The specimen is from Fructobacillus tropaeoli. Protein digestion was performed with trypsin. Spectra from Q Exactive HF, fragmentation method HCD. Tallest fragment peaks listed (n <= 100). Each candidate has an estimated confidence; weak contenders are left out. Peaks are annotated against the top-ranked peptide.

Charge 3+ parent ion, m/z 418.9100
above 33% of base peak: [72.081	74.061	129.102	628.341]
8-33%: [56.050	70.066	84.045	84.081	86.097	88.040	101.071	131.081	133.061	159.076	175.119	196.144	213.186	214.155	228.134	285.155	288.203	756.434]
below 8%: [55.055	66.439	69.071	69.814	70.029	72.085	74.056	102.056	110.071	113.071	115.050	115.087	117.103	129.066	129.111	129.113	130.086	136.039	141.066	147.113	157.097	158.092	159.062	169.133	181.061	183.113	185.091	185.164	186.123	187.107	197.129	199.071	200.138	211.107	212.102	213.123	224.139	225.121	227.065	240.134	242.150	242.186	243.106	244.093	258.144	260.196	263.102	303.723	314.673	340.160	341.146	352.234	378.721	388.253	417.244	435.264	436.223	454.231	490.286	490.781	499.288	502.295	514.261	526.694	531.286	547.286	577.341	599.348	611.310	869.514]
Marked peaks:
72.081 imm. V
129.102 GV-CO internal
74.061 a1
628.341 y5
86.097 imm. L/I
159.076 b2
84.045 imm. E-H2O
84.081 imm. K-NH3
288.203 y2
131.081 a2
101.071 imm. Q
285.155 GVQ internal
70.066 imm. P
228.134 VQ internal
175.119 y1
214.155 QI-CO internal
756.434 y6
157.097 GV internal
242.186 IK internal
490.781 y8-NH3^2
242.150 QI internal
531.286 y4
240.134 b3-H2O
244.093 NE internal
490.286 y8-H2O^2
611.310 y5-NH3
258.144 b3
378.721 y6^2
417.244 y3
129.113 imm. R
341.146 PNE internal
314.673 y5^2
869.514 y7
200.138 VQ-CO internal
499.288 b5
141.066 b2-H2O
577.341 y10^2
454.231 PNEL internal
514.261 y4-NH3
212.102 PN internal
158.092 y1-NH3
435.264 y7^2
102.056 imm. E
Possible peptides:
1) TGVQIKPNELR	confident
Modified residues: none | Chemical formula: C54H95N17O17 | Precursor mass error: -0.8 ppm | Share of listed intensity explained: 78% | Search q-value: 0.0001 | Measured neutral mass: 1253.708 Da